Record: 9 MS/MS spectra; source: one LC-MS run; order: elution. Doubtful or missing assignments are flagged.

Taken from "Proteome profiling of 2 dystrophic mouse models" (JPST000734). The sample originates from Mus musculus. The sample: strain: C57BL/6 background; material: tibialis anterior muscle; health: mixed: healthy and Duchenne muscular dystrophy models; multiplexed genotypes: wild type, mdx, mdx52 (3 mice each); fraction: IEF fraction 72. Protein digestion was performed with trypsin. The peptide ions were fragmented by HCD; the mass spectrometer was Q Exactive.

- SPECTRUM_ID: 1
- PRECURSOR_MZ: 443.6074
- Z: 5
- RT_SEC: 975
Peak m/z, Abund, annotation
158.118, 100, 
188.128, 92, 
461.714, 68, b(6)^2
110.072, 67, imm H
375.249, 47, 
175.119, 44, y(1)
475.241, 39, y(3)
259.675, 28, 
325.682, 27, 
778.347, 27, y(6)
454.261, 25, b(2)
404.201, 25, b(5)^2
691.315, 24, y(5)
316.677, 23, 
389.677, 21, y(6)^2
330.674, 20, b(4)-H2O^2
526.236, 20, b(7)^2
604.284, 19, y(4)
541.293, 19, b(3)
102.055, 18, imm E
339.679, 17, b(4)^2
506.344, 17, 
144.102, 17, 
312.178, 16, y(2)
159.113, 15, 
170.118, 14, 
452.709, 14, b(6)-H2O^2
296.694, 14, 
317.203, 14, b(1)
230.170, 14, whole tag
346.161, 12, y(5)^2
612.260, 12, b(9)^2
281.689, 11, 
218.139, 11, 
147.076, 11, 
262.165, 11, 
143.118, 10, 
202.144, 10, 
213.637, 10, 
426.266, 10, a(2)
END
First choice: (tmt)-SHSHEDEDGIVSSEYHR via the M+1 peak
Estimated confidence: 99%
Modifications: a TMT 6/10/11-plex tag on the N-terminus; Matched intensity: 54%; Cleavages seen: 14 of 16; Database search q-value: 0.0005; Precursor neutral mass: 2213.001 Da (M+1 peak)

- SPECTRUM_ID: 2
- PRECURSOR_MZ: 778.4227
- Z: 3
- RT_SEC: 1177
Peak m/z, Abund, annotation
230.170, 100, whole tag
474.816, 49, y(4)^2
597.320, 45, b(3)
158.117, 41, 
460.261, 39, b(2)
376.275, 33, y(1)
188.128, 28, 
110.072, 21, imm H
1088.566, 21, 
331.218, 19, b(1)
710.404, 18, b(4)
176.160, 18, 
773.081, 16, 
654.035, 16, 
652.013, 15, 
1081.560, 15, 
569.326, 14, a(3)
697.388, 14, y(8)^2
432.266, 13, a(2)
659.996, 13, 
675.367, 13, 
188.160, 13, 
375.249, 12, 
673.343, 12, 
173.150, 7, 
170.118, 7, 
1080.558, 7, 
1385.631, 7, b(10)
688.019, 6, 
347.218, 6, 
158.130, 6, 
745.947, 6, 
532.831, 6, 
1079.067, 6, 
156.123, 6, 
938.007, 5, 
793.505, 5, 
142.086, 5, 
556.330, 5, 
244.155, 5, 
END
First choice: (tmt)-TEHLTESENDNTK(tmt)K(tmt)
Estimated confidence: 99%
Modifications: a TMT 6/10/11-plex tag on the N-terminus, a TMT 6/10/11-plex tag on K13 and a TMT 6/10/11-plex tag on K14; Matched intensity: 54%; Cleavages seen: 7 of 13; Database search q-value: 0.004; Precursor neutral mass: 2332.246 Da

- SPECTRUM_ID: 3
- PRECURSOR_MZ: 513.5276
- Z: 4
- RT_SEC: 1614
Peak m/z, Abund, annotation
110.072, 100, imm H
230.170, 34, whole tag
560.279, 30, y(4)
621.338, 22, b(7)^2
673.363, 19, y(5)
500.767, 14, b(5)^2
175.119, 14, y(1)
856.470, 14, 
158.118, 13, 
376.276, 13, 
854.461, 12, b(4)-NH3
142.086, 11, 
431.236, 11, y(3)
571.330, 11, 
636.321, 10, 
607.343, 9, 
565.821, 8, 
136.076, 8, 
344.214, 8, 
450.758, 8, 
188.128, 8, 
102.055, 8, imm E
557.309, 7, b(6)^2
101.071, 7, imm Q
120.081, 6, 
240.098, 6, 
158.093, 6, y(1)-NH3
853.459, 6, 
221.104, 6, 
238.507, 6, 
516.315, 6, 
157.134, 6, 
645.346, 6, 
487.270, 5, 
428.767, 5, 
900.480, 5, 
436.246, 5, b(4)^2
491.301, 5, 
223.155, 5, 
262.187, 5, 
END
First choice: (tmt)-RK(succ)QEELQHLEQQR
Estimated confidence: 80%
Precursor neutral mass: 2050.081 Da

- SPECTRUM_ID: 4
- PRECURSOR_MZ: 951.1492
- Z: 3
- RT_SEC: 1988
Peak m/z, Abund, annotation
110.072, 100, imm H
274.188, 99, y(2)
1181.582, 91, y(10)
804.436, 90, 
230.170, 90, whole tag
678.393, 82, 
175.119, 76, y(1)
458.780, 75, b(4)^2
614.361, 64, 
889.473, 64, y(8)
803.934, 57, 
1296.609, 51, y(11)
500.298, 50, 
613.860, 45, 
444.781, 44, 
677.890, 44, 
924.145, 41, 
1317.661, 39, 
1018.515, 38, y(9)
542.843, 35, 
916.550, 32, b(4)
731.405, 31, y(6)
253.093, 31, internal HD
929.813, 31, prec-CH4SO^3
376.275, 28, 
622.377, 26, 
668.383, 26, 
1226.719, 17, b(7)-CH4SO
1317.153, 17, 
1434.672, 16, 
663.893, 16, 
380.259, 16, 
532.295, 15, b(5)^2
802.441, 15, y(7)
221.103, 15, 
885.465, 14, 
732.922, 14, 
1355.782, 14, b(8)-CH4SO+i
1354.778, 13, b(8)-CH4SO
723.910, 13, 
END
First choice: (tmt)-GK(tmt)E(me)EM(ox)LNQHDYESASLQEVR
Estimated confidence: 45%
Other possibilities: (tmt)-GK(tmt)EE(me)M(ox)LNQHDYESASLQEVR, probability 45%
Too few site-determining ions to place the modification firmly.
Precursor neutral mass: 2850.426 Da

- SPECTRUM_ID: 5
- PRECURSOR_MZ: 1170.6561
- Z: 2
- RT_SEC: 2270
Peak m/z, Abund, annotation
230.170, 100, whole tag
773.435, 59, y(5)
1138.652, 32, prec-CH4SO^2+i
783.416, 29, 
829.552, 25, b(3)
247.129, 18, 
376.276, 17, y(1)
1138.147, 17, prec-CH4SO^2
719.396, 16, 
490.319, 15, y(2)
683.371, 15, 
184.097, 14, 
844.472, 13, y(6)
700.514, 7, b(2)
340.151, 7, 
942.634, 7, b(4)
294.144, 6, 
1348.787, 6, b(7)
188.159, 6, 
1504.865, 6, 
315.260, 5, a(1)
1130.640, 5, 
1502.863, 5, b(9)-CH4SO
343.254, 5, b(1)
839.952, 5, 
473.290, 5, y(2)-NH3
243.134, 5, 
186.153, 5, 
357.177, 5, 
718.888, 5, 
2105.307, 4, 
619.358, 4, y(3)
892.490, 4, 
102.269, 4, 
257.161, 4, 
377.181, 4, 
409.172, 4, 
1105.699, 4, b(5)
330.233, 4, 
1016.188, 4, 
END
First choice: (tmt)-LK(tmt)EIYENM(ox)APGENK(tmt) via the M+1 peak
Estimated confidence: 98%
Modifications: a TMT 6/10/11-plex tag on the N-terminus, a TMT 6/10/11-plex tag on K2, oxidation on M8 and a TMT 6/10/11-plex tag on K14; Matched intensity: 65%; Cleavages seen: 11 of 13; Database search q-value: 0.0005; Precursor neutral mass: 2339.298 Da (M+1 peak)

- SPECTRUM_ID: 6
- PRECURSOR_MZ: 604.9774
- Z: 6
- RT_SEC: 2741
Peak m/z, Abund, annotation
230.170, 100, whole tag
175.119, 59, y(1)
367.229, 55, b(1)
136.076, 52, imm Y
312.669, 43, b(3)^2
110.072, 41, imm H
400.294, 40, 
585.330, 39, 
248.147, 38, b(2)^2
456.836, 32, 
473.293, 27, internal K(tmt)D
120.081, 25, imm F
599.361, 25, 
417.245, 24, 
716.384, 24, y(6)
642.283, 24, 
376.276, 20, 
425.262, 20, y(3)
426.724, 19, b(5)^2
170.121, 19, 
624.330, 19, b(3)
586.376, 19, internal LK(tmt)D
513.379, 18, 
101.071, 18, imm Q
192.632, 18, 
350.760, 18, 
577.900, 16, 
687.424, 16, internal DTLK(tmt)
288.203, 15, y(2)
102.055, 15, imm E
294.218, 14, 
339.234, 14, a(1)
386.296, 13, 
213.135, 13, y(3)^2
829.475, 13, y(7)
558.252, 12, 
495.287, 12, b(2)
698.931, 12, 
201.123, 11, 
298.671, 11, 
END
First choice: (tmt)-HQELDTLK(tmt)DLYNQDDNHQELGSFHIR via the M+1 peak
Estimated confidence: 85%
Modifications: a TMT 6/10/11-plex tag on the N-terminus and a TMT 6/10/11-plex tag on K8; Matched intensity: 64%; Cleavages seen: 9 of 25; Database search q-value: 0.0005; Precursor neutral mass: 3623.821 Da (M+1 peak)

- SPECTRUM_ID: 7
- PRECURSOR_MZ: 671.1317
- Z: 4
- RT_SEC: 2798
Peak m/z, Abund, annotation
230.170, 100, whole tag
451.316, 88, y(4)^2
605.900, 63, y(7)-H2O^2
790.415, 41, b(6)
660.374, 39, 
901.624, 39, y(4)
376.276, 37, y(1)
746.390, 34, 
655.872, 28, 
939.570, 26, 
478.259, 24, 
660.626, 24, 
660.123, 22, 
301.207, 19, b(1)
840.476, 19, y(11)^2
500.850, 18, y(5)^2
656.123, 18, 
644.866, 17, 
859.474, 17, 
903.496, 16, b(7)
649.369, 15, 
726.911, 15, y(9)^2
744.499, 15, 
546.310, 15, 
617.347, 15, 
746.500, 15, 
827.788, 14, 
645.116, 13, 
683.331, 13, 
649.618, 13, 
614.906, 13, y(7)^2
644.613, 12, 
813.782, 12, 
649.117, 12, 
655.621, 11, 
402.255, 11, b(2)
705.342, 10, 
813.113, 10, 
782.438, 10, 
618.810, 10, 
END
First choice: (tmt)-ATSTAELVVQGEEVVPAK(tmt)K(tmt) and a calcium ion in place of two protons (+37.947 Da), position not fixed by the fragments
Estimated confidence: 90%
Precursor neutral mass: 2680.498 Da

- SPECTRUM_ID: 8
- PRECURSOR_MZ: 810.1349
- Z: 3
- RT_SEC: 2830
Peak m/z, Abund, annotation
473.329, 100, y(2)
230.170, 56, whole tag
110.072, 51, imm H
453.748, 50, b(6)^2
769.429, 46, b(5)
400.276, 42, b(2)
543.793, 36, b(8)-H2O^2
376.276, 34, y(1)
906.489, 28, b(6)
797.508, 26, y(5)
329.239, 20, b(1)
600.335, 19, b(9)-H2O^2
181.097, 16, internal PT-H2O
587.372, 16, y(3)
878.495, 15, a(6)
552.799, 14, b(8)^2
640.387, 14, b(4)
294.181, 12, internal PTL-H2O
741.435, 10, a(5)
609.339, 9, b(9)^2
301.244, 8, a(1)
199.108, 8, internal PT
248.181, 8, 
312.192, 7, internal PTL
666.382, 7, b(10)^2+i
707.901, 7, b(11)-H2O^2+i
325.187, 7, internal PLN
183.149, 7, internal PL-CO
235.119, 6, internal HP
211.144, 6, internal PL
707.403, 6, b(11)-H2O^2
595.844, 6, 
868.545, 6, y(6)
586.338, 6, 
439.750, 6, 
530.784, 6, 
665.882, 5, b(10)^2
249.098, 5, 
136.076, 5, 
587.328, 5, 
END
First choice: (tmt)-VAPE(me)EHPTLLTEAPLNPK(tmt)
Estimated confidence: 85%
Modifications: a TMT 6/10/11-plex tag on the N-terminus, methylation on E4 and a TMT 6/10/11-plex tag on K18; Matched intensity: 94%; Cleavages seen: 13 of 17; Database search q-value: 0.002; Precursor neutral mass: 2427.383 Da

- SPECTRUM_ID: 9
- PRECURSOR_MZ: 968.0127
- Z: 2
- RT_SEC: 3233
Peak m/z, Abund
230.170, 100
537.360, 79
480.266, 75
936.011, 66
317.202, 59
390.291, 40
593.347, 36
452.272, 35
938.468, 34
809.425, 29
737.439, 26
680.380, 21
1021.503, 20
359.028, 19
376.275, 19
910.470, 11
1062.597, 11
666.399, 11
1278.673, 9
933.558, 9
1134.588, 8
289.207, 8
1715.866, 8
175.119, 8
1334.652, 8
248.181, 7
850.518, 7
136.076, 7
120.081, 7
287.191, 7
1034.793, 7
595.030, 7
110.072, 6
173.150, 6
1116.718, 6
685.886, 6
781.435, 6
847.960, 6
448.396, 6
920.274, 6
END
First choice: not identified
Precursor neutral mass: 1934.011 Da